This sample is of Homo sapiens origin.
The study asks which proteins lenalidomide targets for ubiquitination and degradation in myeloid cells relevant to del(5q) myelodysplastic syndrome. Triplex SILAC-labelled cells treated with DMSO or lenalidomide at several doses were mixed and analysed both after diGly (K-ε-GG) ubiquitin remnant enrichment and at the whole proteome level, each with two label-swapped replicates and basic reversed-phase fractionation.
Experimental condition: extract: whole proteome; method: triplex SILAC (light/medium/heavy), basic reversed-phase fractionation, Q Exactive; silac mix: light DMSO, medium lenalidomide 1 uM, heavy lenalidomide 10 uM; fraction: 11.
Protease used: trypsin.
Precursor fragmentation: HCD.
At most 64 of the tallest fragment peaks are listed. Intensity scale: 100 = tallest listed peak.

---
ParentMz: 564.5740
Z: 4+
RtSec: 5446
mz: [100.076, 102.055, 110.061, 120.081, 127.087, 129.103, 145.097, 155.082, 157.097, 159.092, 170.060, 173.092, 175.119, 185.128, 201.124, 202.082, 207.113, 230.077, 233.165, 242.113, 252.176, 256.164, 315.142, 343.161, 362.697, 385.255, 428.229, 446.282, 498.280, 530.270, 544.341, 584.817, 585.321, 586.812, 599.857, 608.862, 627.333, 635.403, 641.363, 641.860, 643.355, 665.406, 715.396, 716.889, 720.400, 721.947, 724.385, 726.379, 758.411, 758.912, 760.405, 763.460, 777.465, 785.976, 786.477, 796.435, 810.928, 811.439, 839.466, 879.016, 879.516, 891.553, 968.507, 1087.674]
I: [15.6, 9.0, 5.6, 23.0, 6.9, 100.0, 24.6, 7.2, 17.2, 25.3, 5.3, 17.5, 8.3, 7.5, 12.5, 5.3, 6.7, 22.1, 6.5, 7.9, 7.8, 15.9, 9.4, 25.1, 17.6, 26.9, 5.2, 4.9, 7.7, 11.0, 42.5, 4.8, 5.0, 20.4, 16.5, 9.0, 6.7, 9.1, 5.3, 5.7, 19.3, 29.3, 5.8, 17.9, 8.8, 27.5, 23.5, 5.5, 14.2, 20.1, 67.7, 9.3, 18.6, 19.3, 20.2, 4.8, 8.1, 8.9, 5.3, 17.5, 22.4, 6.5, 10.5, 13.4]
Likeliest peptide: GVNDLWQILEPVKQHIPLR
Estimated probability: 0.99
Modifications: none | Molecular formula: C104H167N29O27 | Calculated monoisotopic mass: 2254.2586 Da | Mass error: +3.7 ppm | Explained intensity: 51% | From protein: Flap endonuclease GEN homolog 1 (GEN1, Q17RS7) | Taxon: Homo sapiens | Neutral mass: 2254.267 Da | Residues whose order the peaks leave open: G1-V2, N3-L5, P11-V12, H15-I16, P17-L18
Peaks accounted for:
102.055  E immonium
129.103  a2
157.097  b2
159.092  W immonium
175.119  y1
202.082  int. ND-CO
230.077  int. ND
343.161  int. NDL
385.255  y3
428.229  int. LWQ
446.282  y7++
544.341  y9++
599.857  y10-H2O++
608.862  y10++
635.403  y5
665.406  y11++
721.947  y12++
763.460  y6
777.465  y13-NH3++
785.976  y13++
786.477  y13++ M+1
879.016  y14++
879.516  y14++ M+1
891.553  y7
1087.674  y9